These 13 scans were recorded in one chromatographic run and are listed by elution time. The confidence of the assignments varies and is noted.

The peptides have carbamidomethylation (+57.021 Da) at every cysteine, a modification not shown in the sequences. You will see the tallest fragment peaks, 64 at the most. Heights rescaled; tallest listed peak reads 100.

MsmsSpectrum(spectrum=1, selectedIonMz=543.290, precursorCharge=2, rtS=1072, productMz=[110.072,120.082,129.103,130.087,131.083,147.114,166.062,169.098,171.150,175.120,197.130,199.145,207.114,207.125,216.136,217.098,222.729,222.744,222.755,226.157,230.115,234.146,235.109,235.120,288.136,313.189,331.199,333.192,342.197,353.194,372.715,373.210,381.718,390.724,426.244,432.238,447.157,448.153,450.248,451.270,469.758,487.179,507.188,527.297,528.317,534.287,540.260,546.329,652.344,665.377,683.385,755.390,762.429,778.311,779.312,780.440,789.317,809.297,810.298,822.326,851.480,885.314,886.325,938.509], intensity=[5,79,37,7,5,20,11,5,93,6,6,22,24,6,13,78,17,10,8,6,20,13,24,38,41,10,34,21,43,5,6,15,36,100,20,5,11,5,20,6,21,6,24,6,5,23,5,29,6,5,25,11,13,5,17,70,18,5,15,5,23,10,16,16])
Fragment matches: 110.072 (imm. H) | 120.082 (imm. F) | 129.103 (y1-H2O) | 130.087 (y1-NH3) | 147.114 (y1) | 169.098 (int AP) | 207.114 (a2) | 207.125 (int PH-CO) | 216.136 (y2-H2O) | 217.098 (b2-H2O) | 226.157 (int KP) | 234.146 (y2) | 235.109 (b2) | 235.120 (int PH) | 288.136 (b3-H2O) | 313.189 (y3-H2O) | 331.199 (y3) | 333.192 (y6-H2O++) | 342.197 (y6++) | 353.194 (int HSK) | 381.718 (y7-H2O++) | 390.724 (y7++) | 426.244 (y8++) | 450.248 (int PHSK) | 469.758 (y9++) | 528.317 (y5-H2O) | 534.287 (parent-H2O++) | 540.260 (b5) | 546.329 (y5) | 665.377 (y6-H2O) | 683.385 (y6) | 755.390 (b7) | 762.429 (y7-H2O) | 780.440 (y7) | 851.480 (y8) | 938.509 (y9)
Possible sequences:
#1 FSAPHSKPSK - 99%
Explained intensity: 71%
Neutral mass: 1084.565 Da

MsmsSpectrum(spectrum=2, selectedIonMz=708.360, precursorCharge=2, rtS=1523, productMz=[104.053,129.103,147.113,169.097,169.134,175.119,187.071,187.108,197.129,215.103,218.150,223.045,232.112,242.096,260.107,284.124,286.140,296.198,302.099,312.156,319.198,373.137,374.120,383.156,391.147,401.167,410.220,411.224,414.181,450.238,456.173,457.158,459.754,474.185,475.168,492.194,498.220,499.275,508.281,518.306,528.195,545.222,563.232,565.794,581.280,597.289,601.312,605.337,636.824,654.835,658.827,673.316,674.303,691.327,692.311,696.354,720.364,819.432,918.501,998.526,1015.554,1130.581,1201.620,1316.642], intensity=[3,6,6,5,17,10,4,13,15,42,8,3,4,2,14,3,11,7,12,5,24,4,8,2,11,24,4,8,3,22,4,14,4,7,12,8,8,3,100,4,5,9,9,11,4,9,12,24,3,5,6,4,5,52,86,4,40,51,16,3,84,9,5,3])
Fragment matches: 169.134 (int PV-CO) | 175.119 (y1) | 187.071 (int DA) | 187.108 (a2) | 197.129 (int PV) | 215.103 (b2) | 284.124 (int ADP) | 286.140 (b3) | 296.198 (int PVV) | 302.099 (int DAD) | 312.156 (int DPV) | 383.156 (b4-H2O) | 401.167 (b4) | 410.220 (y7++) | 411.224 (int DPVV) | 459.754 (y8++) | 498.220 (b5) | 499.275 (y9-H2O++) | 508.281 (y9++) | 518.306 (y4) | 565.794 (y10++) | 597.289 (b6) | 601.312 (y11++) | 605.337 (y5) | 658.827 (y12++) | 696.354 (b7) | 720.364 (y6) | 819.432 (y7) | 918.501 (y8) | 998.526 (y9-NH3) | 1015.554 (y9) | 1130.581 (y10) | 1201.620 (y11) | 1316.642 (y12)
Possible sequences:
#1 VDADPVVDSSQKR - 99%
Explained intensity: 62%
Taxon: Homo sapiens
Neutral mass: 1414.705 Da

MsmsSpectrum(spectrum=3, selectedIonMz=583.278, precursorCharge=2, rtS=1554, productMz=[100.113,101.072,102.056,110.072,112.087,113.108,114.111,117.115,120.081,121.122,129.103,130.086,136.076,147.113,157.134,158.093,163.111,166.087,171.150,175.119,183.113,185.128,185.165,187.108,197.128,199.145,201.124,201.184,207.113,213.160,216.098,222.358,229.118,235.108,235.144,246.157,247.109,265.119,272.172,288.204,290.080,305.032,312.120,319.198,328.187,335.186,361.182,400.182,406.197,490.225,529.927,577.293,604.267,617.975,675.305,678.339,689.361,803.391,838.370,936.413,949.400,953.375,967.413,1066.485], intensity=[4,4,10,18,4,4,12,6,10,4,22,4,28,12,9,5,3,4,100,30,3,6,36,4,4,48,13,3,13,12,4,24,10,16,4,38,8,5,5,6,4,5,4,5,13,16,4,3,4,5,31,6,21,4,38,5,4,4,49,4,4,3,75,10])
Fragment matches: 102.056 (imm. E) | 112.087 (imm. R-NH3) | 136.076 (imm. Y) | 158.093 (y1-NH3) | 171.150 (a2) | 175.119 (y1) | 199.145 (b2) | 201.124 (int VE-CO) | 207.113 (int YA-CO) | 229.118 (int VE) | 235.108 (int YA) | 246.157 (y2) | 328.187 (b3) | 361.182 (y3) | 490.225 (y4) | 604.267 (y5) | 675.305 (y6) | 838.370 (y7) | 949.400 (y8-H2O) | 967.413 (y8) | 1066.485 (y9)
Possible sequences:
#1 VVEYANEDAR - 99%
Explained intensity: 61%
Taxon: Homo sapiens
Neutral mass: 1164.541 Da

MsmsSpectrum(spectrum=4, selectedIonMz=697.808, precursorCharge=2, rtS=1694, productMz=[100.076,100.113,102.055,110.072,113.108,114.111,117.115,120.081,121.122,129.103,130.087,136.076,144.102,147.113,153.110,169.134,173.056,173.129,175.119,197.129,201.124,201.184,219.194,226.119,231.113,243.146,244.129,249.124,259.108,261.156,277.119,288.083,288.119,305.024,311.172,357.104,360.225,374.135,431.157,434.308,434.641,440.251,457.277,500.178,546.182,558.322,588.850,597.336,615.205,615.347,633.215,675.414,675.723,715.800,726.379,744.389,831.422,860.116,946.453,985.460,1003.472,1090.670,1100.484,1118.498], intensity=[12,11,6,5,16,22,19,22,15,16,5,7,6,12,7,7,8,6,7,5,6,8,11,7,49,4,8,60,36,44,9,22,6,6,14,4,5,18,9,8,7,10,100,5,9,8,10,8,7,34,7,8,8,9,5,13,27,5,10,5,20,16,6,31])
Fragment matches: 102.055 (a1) | 120.081 (imm. F) | 129.103 (y1-H2O) | 130.087 (y1-NH3) | 147.113 (y1) | 169.134 (int PV-CO) | 173.056 (int DG) | 197.129 (int PV) | 243.146 (y2-H2O) | 244.129 (y2-NH3) | 249.124 (a2) | 259.108 (b2-H2O) | 261.156 (y2) | 277.119 (b2) | 288.083 (int DGD) | 288.119 (int EGT) | 311.172 (int PVN) | 360.225 (y3) | 374.135 (b3-H2O) | 431.157 (b4-H2O) | 440.251 (y4-NH3) | 457.277 (y4) | 546.182 (b5-H2O) | 558.322 (y5) | 597.336 (y6-H2O) | 615.347 (y6) | 633.215 (b6-H2O) | 726.379 (y7-H2O) | 744.389 (y7) | 831.422 (y8) | 946.453 (y9) | 985.460 (y10-H2O) | 1003.472 (y10) | 1100.484 (y11-H2O) | 1118.498 (y11)
Possible sequences:
#1 EFDGDSEGTPVNK - 99%
Explained intensity: 67%
Taxon: Homo sapiens
Neutral mass: 1393.601 Da

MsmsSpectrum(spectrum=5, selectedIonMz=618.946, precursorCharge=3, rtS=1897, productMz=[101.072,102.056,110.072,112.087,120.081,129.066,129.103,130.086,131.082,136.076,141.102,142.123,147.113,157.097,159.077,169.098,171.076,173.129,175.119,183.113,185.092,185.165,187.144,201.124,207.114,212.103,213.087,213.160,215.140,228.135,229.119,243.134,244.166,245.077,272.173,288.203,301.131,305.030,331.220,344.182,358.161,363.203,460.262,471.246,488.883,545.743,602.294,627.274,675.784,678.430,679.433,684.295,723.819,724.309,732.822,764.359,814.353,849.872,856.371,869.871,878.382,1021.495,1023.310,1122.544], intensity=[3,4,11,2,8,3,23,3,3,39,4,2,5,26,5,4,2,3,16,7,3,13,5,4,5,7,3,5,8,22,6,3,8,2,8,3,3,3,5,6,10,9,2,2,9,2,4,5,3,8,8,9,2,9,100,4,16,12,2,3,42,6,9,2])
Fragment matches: 101.072 (int GA-CO) | 102.056 (imm. E) | 112.087 (imm. R-NH3) | 129.066 (int GA) | 129.103 (a2) | 136.076 (imm. Y) | 157.097 (b2) | 175.119 (y1) | 212.103 (int PN) | 228.135 (b3) | 331.220 (y2) | 460.262 (y3) | 545.743 (y8++) | 602.294 (b6) | 627.274 (y9++) | 675.784 (y10-NH3++) | 684.295 (y10++) | 723.819 (y11-H2O++) | 724.309 (y11-NH3++) | 732.822 (y11++) | 814.353 (y12++) | 849.872 (y13++) | 869.871 (y14-NH3++) | 878.382 (y14++)
Possible sequences:
#1 VGAYPNYNEEEEERR - 99%
Explained intensity: 63%
Taxon: Homo sapiens
Neutral mass: 1853.816 Da

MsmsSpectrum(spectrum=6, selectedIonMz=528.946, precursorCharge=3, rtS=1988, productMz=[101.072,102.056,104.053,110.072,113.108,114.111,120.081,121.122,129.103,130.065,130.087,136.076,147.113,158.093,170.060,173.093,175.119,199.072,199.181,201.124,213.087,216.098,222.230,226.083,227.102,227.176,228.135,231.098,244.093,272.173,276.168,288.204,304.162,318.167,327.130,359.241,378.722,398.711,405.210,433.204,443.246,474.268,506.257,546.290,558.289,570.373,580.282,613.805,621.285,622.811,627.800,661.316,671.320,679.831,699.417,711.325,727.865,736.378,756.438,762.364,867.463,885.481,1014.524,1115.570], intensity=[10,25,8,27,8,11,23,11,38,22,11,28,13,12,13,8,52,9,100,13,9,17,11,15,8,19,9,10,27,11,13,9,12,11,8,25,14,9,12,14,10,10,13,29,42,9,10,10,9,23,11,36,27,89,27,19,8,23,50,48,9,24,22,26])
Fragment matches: 102.056 (imm. E) | 158.093 (y1-NH3) | 175.119 (y1) | 199.181 (a2) | 213.087 (int ET-H2O) | 216.098 (int NE-CO) | 226.083 (int NE-H2O) | 227.176 (b2) | 228.135 (int IN) | 231.098 (int ET) | 244.093 (int NE) | 288.204 (y2) | 359.241 (y3) | 378.722 (y7++) | 443.246 (y8++) | 474.268 (y4) | 558.289 (y10++) | 613.805 (b11++) | 622.811 (y11++) | 671.320 (y12-NH3++) | 679.831 (y12++) | 699.417 (y6) | 727.865 (y13-NH3++) | 736.378 (y13++) | 756.438 (y7) | 867.463 (y8-H2O) | 885.481 (y8) | 1014.524 (y9) | 1115.570 (y10)
Possible sequences:
#1 IINETEEGPKDAIR - 50%
#2 IINETEEGPKDALR - 50%
The I/L forms fit the peaks equally well.
Neutral mass: 1583.816 Da

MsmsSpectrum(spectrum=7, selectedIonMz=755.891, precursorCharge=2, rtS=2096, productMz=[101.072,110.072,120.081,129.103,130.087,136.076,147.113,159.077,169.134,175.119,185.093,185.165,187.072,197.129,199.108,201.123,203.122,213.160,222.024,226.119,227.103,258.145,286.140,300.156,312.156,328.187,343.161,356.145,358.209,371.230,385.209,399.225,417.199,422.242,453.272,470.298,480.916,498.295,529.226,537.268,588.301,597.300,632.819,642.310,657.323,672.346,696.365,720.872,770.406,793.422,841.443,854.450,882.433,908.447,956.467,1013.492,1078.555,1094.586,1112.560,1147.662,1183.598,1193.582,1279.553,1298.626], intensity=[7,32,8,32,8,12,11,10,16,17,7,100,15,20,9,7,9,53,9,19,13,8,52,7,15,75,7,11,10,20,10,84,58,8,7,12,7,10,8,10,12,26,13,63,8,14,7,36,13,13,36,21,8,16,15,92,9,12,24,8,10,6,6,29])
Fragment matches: 101.072 (imm. Q) | 159.077 (int DA-CO) | 169.134 (int PV-CO) | 185.165 (a2) | 187.072 (int DA) | 197.129 (int PV) | 213.160 (b2) | 226.119 (int PQ) | 286.140 (int VDA) | 312.156 (int PVD) | 328.187 (b3) | 343.161 (int DAVG) | 371.230 (a4) | 385.209 (int VDAV) | 399.225 (b4) | 417.199 (y4) | 422.242 (int PQPV) | 470.298 (a5) | 498.295 (b5) | 537.268 (int PQPVD) | 642.310 (y6) | 770.406 (y7) | 841.443 (y8) | 956.467 (y9) | 1013.492 (y10) | 1094.586 (b11) | 1112.560 (y11) | 1183.598 (y12) | 1298.626 (y13)
Possible sequences:
#1 LVDAVGDAKPQPVDS - 99%
Explained intensity: 67%
Taxon: Homo sapiens
Neutral mass: 1509.767 Da

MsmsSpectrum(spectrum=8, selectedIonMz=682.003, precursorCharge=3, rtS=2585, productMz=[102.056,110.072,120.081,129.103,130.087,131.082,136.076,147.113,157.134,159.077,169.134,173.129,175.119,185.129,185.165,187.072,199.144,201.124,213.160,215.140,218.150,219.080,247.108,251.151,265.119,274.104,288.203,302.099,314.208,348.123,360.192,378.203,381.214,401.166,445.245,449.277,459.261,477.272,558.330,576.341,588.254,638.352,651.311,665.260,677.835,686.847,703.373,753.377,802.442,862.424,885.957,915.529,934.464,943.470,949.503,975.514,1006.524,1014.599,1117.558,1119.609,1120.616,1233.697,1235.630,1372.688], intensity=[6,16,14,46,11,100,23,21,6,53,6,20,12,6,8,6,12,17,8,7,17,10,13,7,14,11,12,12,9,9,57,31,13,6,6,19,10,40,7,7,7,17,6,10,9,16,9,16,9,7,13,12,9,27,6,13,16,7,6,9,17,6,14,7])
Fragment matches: 102.056 (imm. E) | 110.072 (imm. H) | 129.103 (y1-H2O) | 130.087 (y1-NH3) | 131.082 (a2) | 136.076 (imm. Y) | 147.113 (y1) | 159.077 (b2) | 185.165 (int VL-CO) | 187.072 (int AD) | 201.124 (y2-NH3) | 213.160 (int VL) | 218.150 (y2) | 251.151 (int LH) | 274.104 (b3) | 302.099 (int DGE) | 381.214 (y3) | 401.166 (int DGEV) | 477.272 (y4-NH3) | 638.352 (y6) | 686.847 (y13++) | 753.377 (y7) | 885.957 (y17++) | 934.464 (y18-H2O++) | 943.470 (y18++) | 949.503 (y9) | 1006.524 (y10) | 1117.558 (y11-NH3) | 1235.630 (y12) | 1372.688 (y13)
Possible sequences:
#1 SADGEVLHTQGPVDGSLYAK - 99%
Explained intensity: 58%
Taxon: Homo sapiens
Neutral mass: 2042.987 Da

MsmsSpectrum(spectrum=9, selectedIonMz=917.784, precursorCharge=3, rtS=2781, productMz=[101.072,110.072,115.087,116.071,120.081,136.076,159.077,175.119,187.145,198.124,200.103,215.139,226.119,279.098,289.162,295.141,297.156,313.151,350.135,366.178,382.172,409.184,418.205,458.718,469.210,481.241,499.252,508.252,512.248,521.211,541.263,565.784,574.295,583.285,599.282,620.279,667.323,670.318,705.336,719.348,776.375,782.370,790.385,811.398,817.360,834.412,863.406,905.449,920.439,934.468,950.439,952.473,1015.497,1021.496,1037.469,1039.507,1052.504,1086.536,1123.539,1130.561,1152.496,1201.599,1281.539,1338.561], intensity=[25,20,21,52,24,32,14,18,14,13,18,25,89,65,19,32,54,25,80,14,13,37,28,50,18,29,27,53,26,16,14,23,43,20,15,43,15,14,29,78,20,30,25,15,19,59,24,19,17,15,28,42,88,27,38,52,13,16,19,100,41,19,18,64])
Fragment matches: 101.072 (imm. Q) | 110.072 (imm. H) | 116.071 (y1) | 215.139 (y2) | 226.119 (int APG) | 295.141 (int SPQ-H2O) | 297.156 (b4-H2O) | 313.151 (int SPQ) | 481.241 (b6-H2O) | 499.252 (b6) | 508.252 (y10-H2O++) | 512.248 (int PQSAQ) | 521.211 (int PGDNH) | 541.263 (int PGEGIS) | 565.784 (y11++) | 583.285 (int PQSAQA) | 620.279 (int PGDNHV) | 719.348 (y7-H2O) | 782.370 (b9) | 834.412 (y8) | 905.449 (y9) | 934.468 (b11-H2O) | 952.473 (b11) | 1015.497 (y10-H2O) | 1021.496 (b12-H2O) | 1039.507 (b12) | 1130.561 (y11) | 1201.599 (y12)
Possible sequences:
#1 VASGPSPGEGISPQSAQAPQAPGDNHVVP - 90%
Explained intensity: 54%
Taxon: Homo sapiens
Neutral mass: 2750.330 Da

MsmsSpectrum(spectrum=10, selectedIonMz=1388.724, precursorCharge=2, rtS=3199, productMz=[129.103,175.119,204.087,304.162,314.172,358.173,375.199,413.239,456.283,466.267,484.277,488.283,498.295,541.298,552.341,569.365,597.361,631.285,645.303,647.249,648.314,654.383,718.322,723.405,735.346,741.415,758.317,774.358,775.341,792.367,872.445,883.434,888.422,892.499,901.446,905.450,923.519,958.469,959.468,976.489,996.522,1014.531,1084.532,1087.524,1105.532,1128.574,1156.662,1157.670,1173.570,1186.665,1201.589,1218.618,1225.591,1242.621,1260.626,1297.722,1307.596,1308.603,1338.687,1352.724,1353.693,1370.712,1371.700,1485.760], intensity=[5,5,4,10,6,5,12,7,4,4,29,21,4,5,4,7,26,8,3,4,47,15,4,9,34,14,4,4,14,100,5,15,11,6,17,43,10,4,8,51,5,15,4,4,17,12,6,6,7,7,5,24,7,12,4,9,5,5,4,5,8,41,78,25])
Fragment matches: 129.103 (y1-H2O) | 314.172 (int LEA) | 358.173 (y3-NH3) | 375.199 (y3) | 413.239 (b4) | 488.283 (y4) | 569.365 (a6) | 597.361 (b6) | 631.285 (y5-NH3) | 648.314 (y5) | 718.322 (y6-NH3) | 735.346 (y6) | 774.358 (y7-H2O) | 775.341 (y7-NH3) | 792.367 (y7) | 888.422 (y8-NH3) | 905.450 (y8) | 959.468 (y9-NH3) | 976.489 (y9) | 1087.524 (y10-H2O) | 1105.532 (y10) | 1201.589 (y11-NH3) | 1218.618 (y11) | 1370.712 (b13-H2O) | 1371.700 (b13-NH3)
Possible sequences:
#1 GLELIASENFASRAVLEALGSCLNNK - 75%
#2 GLELAISENFASRAVLEALGSCLNNK - 10%
These differ by one swap of neighbours.
Neutral mass: 2775.433 Da

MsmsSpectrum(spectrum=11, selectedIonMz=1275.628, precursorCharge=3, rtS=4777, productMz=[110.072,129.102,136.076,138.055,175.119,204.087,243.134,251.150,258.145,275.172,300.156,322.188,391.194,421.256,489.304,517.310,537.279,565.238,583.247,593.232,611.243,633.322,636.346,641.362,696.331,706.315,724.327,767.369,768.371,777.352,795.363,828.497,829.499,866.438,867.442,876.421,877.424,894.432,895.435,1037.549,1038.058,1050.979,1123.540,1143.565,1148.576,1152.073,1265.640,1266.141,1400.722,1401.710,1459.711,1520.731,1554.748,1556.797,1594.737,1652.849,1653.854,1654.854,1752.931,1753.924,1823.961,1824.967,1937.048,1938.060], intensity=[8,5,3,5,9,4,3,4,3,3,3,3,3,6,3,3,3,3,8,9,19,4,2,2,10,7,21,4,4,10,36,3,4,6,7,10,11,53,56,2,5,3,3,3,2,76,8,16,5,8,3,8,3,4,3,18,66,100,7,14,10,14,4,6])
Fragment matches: 110.072 (imm. H) | 136.076 (imm. Y) | 175.119 (y1) | 517.310 (y5) | 696.331 (b13-NH3++) | 828.497 (y8) | 1594.737 (b15) | 1652.849 (y15)
Possible sequences:
#1 (ac)-EAPGTNVVSEPREEGSAHLAVPGVYFTCPLTGATLR - 60%
#2 ERPPGLRPGAGGPWEM(ox)RERLGTGGFGNVCLYQHR as its M+1 isotope - 15%
More than one sequence is compatible with the scan.
Neutral mass: 3823.862 Da

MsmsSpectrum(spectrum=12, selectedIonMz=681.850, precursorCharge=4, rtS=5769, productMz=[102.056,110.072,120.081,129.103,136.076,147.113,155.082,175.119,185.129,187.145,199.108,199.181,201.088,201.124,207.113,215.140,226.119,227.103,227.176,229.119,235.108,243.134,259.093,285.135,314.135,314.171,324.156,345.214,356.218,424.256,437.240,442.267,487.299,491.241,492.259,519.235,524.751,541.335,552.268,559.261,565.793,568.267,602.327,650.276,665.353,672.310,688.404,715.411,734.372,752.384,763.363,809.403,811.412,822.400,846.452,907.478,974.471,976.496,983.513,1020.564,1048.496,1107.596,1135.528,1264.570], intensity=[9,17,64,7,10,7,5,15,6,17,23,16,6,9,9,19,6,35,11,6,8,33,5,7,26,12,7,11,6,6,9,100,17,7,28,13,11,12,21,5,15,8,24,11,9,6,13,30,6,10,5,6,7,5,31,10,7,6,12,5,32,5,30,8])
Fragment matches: 102.056 (imm. E) | 120.081 (imm. F) | 129.103 (y1-H2O) | 147.113 (y1) | 215.140 (a2) | 226.119 (int PGA) | 243.134 (b2) | 324.156 (int PPE) | 345.214 (y3) | 356.218 (b3) | 424.256 (y4-H2O) | 437.240 (int ELPP) | 442.267 (y4) | 541.335 (y5) | 552.268 (int PPELD) | 665.353 (int PPELDI) | 688.404 (y6) | 809.403 (y17++) | 907.478 (b8) | 1020.564 (b9) | 1107.596 (b10)
Possible sequences:
#1 LELPPELDISPGAAGGAEDGFFVPPTK - 90%
Explained intensity: 39%
Taxon: Homo sapiens
Neutral mass: 2723.371 Da

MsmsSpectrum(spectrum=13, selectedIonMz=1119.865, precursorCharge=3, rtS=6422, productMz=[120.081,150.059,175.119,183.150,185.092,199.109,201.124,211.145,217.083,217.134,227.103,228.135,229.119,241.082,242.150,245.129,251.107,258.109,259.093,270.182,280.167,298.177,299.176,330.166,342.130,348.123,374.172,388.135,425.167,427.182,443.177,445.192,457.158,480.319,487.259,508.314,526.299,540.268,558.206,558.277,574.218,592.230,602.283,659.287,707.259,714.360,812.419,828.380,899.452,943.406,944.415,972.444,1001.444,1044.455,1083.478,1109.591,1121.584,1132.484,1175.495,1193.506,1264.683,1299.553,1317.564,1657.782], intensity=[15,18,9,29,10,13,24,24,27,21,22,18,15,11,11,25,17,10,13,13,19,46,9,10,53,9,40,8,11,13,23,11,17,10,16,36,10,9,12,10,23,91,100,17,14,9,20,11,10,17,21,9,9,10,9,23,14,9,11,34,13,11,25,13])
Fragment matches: 120.081 (imm. F) | 150.059 (y1) | 201.124 (a2) | 229.119 (b2) | 251.107 (y2) | 280.167 (int PLS-H2O) | 298.177 (int PLS) | 330.166 (int SEL) | 342.130 (int DPE) | 348.123 (y3-H2O) | 374.172 (int PFE) | 427.182 (b4-H2O) | 443.177 (int PEDT) | 445.192 (b4) | 457.158 (int DPED) | 487.259 (int IPFE) | 508.314 (int PLSPI) | 540.268 (b5-H2O) | 558.277 (b5) | 574.218 (y5-H2O) | 592.230 (y5) | 602.283 (int PFELD) | 707.259 (y6) | 944.415 (b8) | 1001.444 (b9) | 1132.484 (b10) | 1175.495 (y10-H2O) | 1193.506 (y10) | 1299.553 (b12-H2O) | 1317.564 (b12) | 1657.782 (b15)
Possible sequences:
#1 EVSELQEEGMNAINLPLSPIPFELDPEDTM - 90%
Explained intensity: 62%
Taxon: Homo sapiens
Neutral mass: 3356.573 Da

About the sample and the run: The sample was sourced from Homo sapiens. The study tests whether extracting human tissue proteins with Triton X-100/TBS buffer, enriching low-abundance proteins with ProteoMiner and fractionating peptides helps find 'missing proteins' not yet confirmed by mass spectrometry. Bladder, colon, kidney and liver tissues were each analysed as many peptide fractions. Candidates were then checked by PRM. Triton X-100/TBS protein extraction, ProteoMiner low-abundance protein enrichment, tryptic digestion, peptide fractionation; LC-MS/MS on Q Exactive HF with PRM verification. The sample: material: kidney tissue; method: LC-MS/MS, Q Exactive HF. The fragments were produced by HCD.